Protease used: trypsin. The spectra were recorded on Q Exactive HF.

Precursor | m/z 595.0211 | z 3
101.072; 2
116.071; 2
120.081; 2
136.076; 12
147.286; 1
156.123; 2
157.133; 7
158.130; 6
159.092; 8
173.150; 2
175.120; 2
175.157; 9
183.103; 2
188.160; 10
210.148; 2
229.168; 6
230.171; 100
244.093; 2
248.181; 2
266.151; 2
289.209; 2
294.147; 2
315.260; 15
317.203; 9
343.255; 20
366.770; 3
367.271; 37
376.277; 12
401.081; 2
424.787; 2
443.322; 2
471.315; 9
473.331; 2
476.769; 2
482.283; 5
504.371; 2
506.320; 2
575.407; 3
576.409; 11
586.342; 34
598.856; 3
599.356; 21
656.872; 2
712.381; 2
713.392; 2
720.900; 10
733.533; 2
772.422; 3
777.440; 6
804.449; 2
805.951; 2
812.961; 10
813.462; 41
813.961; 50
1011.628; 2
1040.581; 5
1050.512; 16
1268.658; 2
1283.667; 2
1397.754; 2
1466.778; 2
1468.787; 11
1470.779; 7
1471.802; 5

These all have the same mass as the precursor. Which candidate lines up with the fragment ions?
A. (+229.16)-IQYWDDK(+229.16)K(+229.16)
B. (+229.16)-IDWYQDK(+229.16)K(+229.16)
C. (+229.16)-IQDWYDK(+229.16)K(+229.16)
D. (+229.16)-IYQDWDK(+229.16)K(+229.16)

Result: C, (+229.16)-IQDWYDK(+229.16)K(+229.16). How many b and y ions match? 9 for A, 7 for B, 14 for C and 8 for D.

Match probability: 0.99
Interpreted peaks:
  101.072 Q immonium
  136.076 Y immonium
  159.092 W immonium
  230.171 cleaved tag
  315.260 a1
  343.255 b1
  367.271 y2^2+
  376.277 y1
  424.787 y3^2+
  443.322 a2
  471.315 b2
  506.320 y4^2+
  586.342 b3
  599.356 y5^2+
  656.872 y6^2+
  712.381 y7-17^2+
  720.900 y7^2+
  733.533 y2
  772.422 b4
  1011.628 y4
  1050.512 b6